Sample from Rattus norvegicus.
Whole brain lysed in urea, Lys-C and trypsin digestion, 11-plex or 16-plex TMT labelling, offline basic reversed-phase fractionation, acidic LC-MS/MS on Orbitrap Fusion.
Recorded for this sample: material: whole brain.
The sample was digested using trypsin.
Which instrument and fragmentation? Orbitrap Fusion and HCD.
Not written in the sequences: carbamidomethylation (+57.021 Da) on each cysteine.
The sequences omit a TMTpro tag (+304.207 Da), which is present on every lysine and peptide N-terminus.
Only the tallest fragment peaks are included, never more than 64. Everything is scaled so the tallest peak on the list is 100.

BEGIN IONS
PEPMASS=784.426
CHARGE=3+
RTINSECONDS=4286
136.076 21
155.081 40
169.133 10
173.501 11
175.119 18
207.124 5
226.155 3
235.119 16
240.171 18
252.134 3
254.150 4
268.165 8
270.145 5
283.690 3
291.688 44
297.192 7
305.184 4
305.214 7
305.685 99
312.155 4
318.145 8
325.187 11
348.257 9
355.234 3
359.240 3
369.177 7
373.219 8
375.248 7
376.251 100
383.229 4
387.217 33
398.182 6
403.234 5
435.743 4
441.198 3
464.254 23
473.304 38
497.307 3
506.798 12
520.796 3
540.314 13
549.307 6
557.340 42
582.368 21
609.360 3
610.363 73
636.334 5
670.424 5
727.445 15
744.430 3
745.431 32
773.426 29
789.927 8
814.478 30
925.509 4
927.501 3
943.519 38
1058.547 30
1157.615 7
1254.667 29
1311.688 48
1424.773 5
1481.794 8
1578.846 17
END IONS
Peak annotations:
175.119  y1
359.240  y3
557.340  y5
670.424  y6
727.445  y7
814.478  y8
943.519  y9
1058.547  y10
1157.615  y11
1254.667  y12
1311.688  y13
1424.773  y14
1481.794  y15
1578.846  y16
789.927  y16(2+)
376.251  b1
473.304  b2
610.363  b3
305.685  b3(2+)
773.426  b4
387.217  b4(2+)
435.743  b5(2+)
927.501  b6
464.254  b6(2+)
520.796  b7(2+)
549.307  b8(2+)
540.314  y5-NH3
925.509  y9-H2O
348.257  a1
582.368  a3
745.431  a4
155.081  int PG
207.124  int PH-CO
235.119  int PH
252.134  int PTA-H2O
254.150  int GPV
268.165  int PGI
270.145  int PTA
312.155  int PVD
318.145  int YPG
325.187  int PGIG
369.177  int GPVD
383.229  int IPTA
398.182  int PHY
441.198  int PVDE
136.076  imm(Y)
305.214  cleaved tag
Candidate: APHYPGIGPVDESGIPTAIR
Reliability: secure, 99%
Alternative assignments: none in contention
Cleavages seen: 17 of 19 | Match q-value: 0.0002 | Protein match: Sorbin and SH3 domain-containing protein 2 (Sorbs2, O35413) | Protein positions: 169-188 | Observed mass: 2350.256 Da